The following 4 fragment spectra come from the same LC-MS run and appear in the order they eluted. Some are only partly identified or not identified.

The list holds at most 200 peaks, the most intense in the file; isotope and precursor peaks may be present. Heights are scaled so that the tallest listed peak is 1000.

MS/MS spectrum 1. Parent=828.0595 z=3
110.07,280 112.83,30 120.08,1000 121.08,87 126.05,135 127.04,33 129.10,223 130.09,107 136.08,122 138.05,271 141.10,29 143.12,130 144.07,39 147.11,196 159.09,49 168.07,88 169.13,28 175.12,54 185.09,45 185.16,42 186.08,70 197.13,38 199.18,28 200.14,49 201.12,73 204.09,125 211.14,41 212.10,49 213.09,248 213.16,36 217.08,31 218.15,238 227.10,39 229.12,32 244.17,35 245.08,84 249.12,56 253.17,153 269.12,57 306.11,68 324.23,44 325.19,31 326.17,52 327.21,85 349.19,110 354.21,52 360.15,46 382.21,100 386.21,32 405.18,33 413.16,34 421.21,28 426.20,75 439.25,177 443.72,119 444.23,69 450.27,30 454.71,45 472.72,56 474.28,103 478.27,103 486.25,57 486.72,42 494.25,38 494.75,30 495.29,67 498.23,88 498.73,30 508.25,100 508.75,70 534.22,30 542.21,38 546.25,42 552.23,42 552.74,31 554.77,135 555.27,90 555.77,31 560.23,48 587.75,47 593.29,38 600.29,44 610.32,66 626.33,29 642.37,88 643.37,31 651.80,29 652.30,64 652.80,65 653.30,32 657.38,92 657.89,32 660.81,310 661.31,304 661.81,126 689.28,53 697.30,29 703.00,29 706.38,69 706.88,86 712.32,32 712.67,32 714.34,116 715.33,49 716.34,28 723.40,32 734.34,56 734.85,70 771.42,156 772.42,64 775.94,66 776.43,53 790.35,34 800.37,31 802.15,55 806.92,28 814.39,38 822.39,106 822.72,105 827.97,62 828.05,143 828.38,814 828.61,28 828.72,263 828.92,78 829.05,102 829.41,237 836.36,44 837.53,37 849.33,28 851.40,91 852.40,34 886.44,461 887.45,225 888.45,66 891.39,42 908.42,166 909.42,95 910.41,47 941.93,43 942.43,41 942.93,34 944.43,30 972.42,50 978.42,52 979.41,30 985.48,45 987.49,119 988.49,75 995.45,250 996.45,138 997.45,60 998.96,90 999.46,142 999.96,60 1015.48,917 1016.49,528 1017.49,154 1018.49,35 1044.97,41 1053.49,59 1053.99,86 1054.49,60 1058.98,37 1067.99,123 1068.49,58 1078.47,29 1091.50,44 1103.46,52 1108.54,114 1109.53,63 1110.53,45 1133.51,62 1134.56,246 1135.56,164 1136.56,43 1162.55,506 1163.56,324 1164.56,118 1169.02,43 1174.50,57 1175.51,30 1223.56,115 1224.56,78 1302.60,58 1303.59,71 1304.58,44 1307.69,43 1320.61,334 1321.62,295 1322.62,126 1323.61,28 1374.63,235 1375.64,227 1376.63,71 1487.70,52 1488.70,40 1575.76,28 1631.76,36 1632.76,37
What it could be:
  (cam)-LRFPAEDEFPDLSGHNNHMAK, probability 0.60
  none of these, probability 0.40
Peak labels: 110.07 is imm H | 120.08 is imm F | 121.08 is imm F 13C | 129.10 is y1-H2O | 130.09 is y1-NH3 | 143.12 is a1 | 147.11 is y1 | 185.09 is internal-PD-CO | 200.14 is y2-H2O | 201.12 is y2-NH3 | 213.09 is internal-PD | 217.08 is internal-ED-CO | 218.15 is y2 | 229.12 is internal-DL | 245.08 is internal-ED | 326.17 is internal-PDL | 327.21 is b2 | 349.19 is y3 | 360.15 is internal-FPD | 386.21 is b6(2+) | 413.16 is internal-PAED | 426.20 is y7(2+) | 443.72 is b7(2+) | 444.23 is b7(2+) 13C | 454.71 is y8(2+) | 474.28 is b3 | 486.25 is y4 | 498.23 is y9(2+) | 498.73 is y9(2+) 13C | 508.25 is b8(2+) | 508.75 is b8(2+) 13C | 542.21 is internal-PAEDE | 546.25 is y10-NH3(2+) | 554.77 is y10(2+) | 555.27 is y10(2+) 13C | 555.77 is y10(2+) 13C2 | 600.29 is y5 | 642.37 is b5 | 643.37 is b5 13C | 651.80 is y12-H2O(2+) | 652.30 is y12-NH3(2+) | 652.80 is y12-NH3(2+) 13C | 653.30 is y12-NH3(2+) 13C2 | 660.81 is y12(2+) | 661.31 is y12(2+) 13C | 661.81 is y12(2+) 13C2 | 689.28 is internal-PAEDEF | 697.30 is y6-NH3 | 714.34 is y6 | 734.34 is y13(2+) | 734.85 is y13(2+) 13C | 771.42 is b6 | 772.42 is b6 13C | 790.35 is y14-NH3(2+) | 822.39 is precursor-NH3(3+) | 822.72 is precursor-NH3(3+) 13C | 828.05 is precursor(3+) | 851.40 is y7 | 852.40 is y7 13C | 886.44 is b7 | 887.45 is b7 13C | 888.45 is b7 13C2 | 891.39 is y8-NH3 | 908.42 is y8 | 909.42 is y8 13C | 941.93 is b16(2+) | 942.43 is b16(2+) 13C | 942.93 is b16(2+) 13C2 | 978.42 is y9-NH3 | 987.49 is a8 | 988.49 is a8 13C | 995.45 is y9 | 996.45 is y9 13C | 997.45 is y9 13C2 | 998.96 is b17(2+) | 999.46 is b17(2+) 13C | 999.96 is b17(2+) 13C2 | 1015.48 is b8 | 1016.49 is b8 13C | 1017.49 is b8 13C2 | 1018.49 is b8 13C3 | 1058.98 is b18-NH3(2+) | 1078.47 is y19(2+) | 1091.50 is y10-NH3 | 1108.54 is y10 | 1109.53 is y10 13C | 1110.53 is y10 13C2 | 1134.56 is a9 | 1135.56 is a9 13C | 1136.56 is a9 13C2 | 1162.55 is b9 | 1163.56 is b9 13C | 1164.56 is b9 13C2 | 1223.56 is y11 | 1224.56 is y11 13C | 1302.60 is y12-H2O | 1303.59 is y12-NH3 | 1320.61 is y12 | 1321.62 is y12 13C | 1322.62 is y12 13C2 | 1323.61 is y12 13C3 | 1374.63 is b11 | 1375.64 is b11 13C | 1376.63 is b11 13C2 | 1631.76 is b14 | 1632.76 is b14 13C

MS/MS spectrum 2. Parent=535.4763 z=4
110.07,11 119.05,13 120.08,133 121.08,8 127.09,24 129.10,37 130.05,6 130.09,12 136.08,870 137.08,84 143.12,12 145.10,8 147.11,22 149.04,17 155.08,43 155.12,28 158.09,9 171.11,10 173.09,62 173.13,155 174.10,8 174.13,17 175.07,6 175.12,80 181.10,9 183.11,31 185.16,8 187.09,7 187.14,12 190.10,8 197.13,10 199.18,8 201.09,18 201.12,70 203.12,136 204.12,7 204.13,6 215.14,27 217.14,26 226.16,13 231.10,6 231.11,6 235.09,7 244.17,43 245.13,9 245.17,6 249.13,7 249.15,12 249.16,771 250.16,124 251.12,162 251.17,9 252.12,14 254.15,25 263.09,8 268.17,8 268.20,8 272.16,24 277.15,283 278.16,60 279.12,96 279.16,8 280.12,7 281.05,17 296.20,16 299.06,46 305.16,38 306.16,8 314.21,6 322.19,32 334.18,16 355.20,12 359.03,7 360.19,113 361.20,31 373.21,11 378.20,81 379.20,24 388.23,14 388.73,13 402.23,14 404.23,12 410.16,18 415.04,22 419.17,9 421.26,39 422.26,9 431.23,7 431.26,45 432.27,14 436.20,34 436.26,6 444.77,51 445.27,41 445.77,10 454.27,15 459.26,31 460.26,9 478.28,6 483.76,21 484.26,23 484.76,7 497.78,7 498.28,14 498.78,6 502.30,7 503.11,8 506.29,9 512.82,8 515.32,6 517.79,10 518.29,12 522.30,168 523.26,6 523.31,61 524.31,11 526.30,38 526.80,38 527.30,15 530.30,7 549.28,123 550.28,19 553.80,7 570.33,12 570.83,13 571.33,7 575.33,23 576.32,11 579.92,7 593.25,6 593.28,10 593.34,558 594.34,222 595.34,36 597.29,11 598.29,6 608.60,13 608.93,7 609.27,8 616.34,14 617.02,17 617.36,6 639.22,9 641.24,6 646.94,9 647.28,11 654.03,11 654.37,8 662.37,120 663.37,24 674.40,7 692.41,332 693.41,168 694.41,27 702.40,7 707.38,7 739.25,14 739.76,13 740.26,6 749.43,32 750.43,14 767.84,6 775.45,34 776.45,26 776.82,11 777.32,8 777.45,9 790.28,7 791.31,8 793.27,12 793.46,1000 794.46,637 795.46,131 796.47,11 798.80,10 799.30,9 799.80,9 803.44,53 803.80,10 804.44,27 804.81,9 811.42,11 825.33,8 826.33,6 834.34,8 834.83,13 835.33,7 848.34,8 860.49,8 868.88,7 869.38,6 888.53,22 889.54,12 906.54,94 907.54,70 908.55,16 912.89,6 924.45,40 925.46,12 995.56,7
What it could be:
  AEDSGEYHC(cam)VYQFLSAPK with a calcium ion in place of two protons (+37.947 Da) (unlocalised), probability 0.40
  none of these, probability 0.60
Peak labels: 110.07 is imm H | 120.08 is imm F | 121.08 is imm F 13C | 129.10 is y1-H2O | 130.09 is y1-NH3 | 136.08 is imm Y | 137.08 is imm Y 13C | 147.11 is y1 | 173.09 is a2 | 174.10 is a2 13C | 201.09 is b2 | 226.16 is y2-H2O | 244.17 is y2 | 245.17 is y2 13C | 249.16 is y5-H2O(2+) | 254.15 is internal-LSA-H2O | 272.16 is internal-LSA | 402.23 is y4 | 515.32 is y5 | 517.79 is y9-H2O(2+) | 518.29 is y9-H2O(2+) 13C | 608.60 is y15(3+) | 608.93 is y15(3+) 13C | 609.27 is y15(3+) 13C2 | 646.94 is y16(3+) | 647.28 is y16(3+) 13C | 739.25 is b12(2+) | 739.76 is b12(2+) 13C | 740.26 is b12(2+) 13C2

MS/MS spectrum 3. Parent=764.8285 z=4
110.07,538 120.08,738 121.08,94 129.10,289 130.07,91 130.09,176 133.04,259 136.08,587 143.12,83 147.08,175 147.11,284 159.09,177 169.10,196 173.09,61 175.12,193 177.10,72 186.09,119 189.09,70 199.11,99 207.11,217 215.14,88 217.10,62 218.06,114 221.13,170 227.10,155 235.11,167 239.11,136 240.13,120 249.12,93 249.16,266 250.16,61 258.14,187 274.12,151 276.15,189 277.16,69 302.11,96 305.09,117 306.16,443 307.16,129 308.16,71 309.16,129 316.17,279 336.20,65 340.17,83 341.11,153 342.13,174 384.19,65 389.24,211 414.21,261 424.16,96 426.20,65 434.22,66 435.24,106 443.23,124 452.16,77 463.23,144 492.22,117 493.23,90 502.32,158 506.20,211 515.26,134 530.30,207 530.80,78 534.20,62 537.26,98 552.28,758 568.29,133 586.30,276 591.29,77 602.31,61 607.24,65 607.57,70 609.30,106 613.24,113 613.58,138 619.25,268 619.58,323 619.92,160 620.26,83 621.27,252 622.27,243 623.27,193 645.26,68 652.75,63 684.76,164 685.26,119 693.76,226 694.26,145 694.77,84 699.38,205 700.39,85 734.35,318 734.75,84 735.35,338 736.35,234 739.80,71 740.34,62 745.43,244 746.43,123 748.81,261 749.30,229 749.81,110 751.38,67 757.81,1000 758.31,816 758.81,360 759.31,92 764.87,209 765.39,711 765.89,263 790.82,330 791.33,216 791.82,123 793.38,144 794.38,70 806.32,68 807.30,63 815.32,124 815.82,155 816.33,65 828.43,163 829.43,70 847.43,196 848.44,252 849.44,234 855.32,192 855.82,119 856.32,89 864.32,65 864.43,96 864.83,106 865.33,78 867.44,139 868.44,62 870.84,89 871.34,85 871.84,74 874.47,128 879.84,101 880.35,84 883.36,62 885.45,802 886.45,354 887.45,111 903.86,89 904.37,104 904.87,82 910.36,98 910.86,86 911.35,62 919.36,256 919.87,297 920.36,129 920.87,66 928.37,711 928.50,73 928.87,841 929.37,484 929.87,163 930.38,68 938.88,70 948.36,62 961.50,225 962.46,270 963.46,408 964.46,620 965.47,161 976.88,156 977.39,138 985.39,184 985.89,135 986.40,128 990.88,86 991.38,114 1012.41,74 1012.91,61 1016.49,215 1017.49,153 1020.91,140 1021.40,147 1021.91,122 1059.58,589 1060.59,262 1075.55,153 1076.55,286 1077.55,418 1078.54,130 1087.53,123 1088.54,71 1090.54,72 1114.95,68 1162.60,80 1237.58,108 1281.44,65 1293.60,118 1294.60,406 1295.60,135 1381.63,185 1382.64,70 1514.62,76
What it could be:
  YLHTALEGMANPEDPEC(cam)ESEGWLLEK, carrying a calcium ion in place of two protons (+37.947 Da) at an undetermined site, probability 0.90
Peak labels: 110.07 is imm H | 129.10 is y1-H2O | 130.09 is y1-NH3 | 133.04 is imm C(cam) | 136.08 is imm Y | 147.11 is y1 | 159.09 is imm W | 249.16 is a2 | 250.16 is a2 13C | 258.14 is y2-H2O | 276.15 is y2 | 277.16 is y2 13C | 342.13 is internal-PED | 389.24 is y3 | 414.21 is b3 | 434.22 is b8-H2O(2+) | 443.23 is b8(2+) | 502.32 is y4 | 515.26 is b4 | 537.26 is y9-NH3(2+) | 568.29 is b5-H2O | 586.30 is b5 | 699.38 is b6 | 700.39 is b6 13C | 745.43 is y6 | 746.43 is y6 13C | 748.81 is y12-H2O(2+) | 749.30 is y12-H2O(2+) 13C | 749.81 is y12-H2O(2+) 13C2 | 757.81 is y12(2+) | 758.31 is y12(2+) 13C | 758.81 is y12(2+) 13C2 | 759.31 is y12(2+) 13C3 | 806.32 is y13-H2O(2+) | 815.32 is y13(2+) | 815.82 is y13(2+) 13C | 816.33 is y13(2+) 13C2 | 828.43 is b7 | 829.43 is b7 13C | 867.44 is b8-H2O | 868.44 is b8-H2O 13C | 870.84 is y14-H2O(2+) | 871.34 is y14-H2O(2+) 13C | 871.84 is y14-H2O(2+) 13C2 | 874.47 is y7 | 879.84 is y14(2+) | 880.35 is y14(2+) 13C | 885.45 is b8 | 886.45 is b8 13C | 887.45 is b8 13C2 | 903.86 is b16(2+) | 904.37 is b16(2+) 13C | 904.87 is b16(2+) 13C2 | 919.36 is y15-H2O(2+) | 919.87 is y15-H2O(2+) 13C | 920.36 is y15-H2O(2+) 13C2 | 920.87 is y15-H2O(2+) 13C3 | 928.37 is y15(2+) | 928.87 is y15(2+) 13C | 929.37 is y15(2+) 13C2 | 929.87 is y15(2+) 13C3 | 961.50 is y8 | 976.88 is y16-NH3(2+) | 977.39 is y16-NH3(2+) 13C | 985.39 is y16(2+) | 985.89 is y16(2+) 13C | 986.40 is y16(2+) 13C2 | 1012.41 is y17-NH3(2+) | 1012.91 is y17-NH3(2+) 13C | 1016.49 is b9 | 1017.49 is b9 13C | 1020.91 is y17(2+) | 1021.40 is y17(2+) 13C | 1021.91 is y17(2+) 13C2 | 1087.53 is b10 | 1088.54 is b10 13C | 1090.54 is y9 | 1114.95 is y19(2+) | 1514.62 is y12

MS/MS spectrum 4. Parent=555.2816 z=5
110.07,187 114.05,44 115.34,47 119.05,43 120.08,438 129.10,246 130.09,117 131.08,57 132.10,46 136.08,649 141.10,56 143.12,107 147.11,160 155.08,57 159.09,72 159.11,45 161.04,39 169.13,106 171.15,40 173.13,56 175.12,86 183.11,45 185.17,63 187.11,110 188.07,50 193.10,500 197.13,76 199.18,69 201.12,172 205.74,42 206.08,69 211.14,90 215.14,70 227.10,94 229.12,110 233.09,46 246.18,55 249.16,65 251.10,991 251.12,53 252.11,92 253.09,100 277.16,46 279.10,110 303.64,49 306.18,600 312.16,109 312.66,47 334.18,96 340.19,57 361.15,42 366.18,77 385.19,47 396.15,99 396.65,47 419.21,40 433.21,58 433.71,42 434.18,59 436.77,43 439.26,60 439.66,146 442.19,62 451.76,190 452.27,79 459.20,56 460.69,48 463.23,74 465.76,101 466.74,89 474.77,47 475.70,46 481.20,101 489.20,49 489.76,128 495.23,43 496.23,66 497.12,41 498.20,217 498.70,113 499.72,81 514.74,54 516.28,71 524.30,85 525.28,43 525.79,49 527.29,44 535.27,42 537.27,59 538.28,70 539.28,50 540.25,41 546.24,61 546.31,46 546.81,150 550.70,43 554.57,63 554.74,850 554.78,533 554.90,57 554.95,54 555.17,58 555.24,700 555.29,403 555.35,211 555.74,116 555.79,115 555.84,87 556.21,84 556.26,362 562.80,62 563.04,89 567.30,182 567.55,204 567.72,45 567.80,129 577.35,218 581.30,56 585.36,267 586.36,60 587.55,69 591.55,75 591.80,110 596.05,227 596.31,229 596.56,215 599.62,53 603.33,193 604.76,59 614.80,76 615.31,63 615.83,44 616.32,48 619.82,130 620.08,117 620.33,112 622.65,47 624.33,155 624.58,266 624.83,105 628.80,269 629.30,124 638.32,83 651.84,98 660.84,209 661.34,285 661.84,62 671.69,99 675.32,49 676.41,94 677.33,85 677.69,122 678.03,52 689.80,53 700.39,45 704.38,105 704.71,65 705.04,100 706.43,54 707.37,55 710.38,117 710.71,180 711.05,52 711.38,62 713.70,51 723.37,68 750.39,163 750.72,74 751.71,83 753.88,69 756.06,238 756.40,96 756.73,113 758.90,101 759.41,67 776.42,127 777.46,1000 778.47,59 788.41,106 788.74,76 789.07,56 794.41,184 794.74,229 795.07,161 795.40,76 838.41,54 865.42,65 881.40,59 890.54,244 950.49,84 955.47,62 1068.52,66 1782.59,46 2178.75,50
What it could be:
  DYIDHVERVEPVDGVVLVDPELVK, carrying a calcium ion in place of two protons (+37.947 Da) at an undetermined site, probability 0.40
  none of these, probability 0.60
Peak labels: 110.07 is imm H | 129.10 is y1-H2O | 130.09 is y1-NH3 | 136.08 is imm Y | 147.11 is y1 | 246.18 is y2 | 251.10 is a2 | 252.11 is a2 13C | 279.10 is b2 | 312.16 is internal-PVD | 340.19 is internal-PEL | 361.15 is y6-NH3(2+) | 366.18 is internal-IDH | 439.26 is internal-PELV | 466.74 is y8-H2O(2+) | 481.20 is internal-DHVE | 489.20 is b4-H2O | 514.74 is b8(2+) | 516.28 is y9-H2O(2+) | 525.28 is y9(2+) | 585.36 is y5 | 586.36 is y5 13C | 603.33 is y11(2+) | 628.80 is b10(2+) | 629.30 is b10(2+) 13C | 651.84 is y12-H2O(2+) | 660.84 is y12(2+) | 661.34 is y12(2+) 13C | 661.84 is y12(2+) 13C2 | 710.38 is y13(2+) | 750.39 is y14-NH3(2+) | 756.06 is y20(3+) | 756.40 is y20(3+) 13C | 756.73 is y20(3+) 13C2 | 758.90 is y14(2+) | 759.41 is y14(2+) 13C | 794.41 is y21(3+) | 794.74 is y21(3+) 13C | 795.07 is y21(3+) 13C2 | 795.40 is y21(3+) 13C3 | 950.49 is y8

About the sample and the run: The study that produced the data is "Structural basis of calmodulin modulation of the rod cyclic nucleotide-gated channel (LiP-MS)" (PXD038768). The sample is from Bos taurus. The sample: material: rod outer segment membranes. Digestion enzyme: trypsin. MS instrument: Orbitrap Exploris 480 | fragmentation: HCD.